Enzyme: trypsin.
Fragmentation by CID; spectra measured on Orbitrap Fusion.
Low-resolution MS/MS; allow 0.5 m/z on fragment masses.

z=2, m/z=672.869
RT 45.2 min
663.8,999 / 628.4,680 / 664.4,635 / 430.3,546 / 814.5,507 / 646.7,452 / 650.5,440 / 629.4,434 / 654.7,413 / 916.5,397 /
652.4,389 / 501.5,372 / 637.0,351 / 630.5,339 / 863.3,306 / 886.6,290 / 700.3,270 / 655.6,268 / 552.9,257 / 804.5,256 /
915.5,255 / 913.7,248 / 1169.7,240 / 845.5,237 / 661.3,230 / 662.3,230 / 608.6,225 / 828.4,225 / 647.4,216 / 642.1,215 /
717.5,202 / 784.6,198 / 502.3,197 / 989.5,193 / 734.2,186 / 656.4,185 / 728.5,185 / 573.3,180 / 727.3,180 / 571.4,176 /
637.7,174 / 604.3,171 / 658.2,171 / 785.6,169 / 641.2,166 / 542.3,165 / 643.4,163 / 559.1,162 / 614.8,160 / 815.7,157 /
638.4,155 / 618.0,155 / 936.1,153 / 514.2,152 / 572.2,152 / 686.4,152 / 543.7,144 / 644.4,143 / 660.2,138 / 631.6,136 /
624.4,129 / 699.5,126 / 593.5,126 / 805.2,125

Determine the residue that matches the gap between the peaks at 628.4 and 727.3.
With a residue mass of 99.1, valine (V) matches the gap of 98.9.

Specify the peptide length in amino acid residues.
It has 13 residues.

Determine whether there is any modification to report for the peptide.
The answer is no.

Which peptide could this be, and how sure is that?
QSDVTSVGPVLSR
Estimated confidence: very strong, 99%

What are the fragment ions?
* 430.3 = b4
* 514.2 = b5-17
* 571.4 = y5
* 628.4 = y6
* 663.8 = p-18(2+)
* 700.3 = b7-17
* 717.5 = b7
* 727.3 = y7
* 814.5 = y8
* 915.5 = y9

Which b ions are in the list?
b4 and b7.

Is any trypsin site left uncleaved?
None were missed.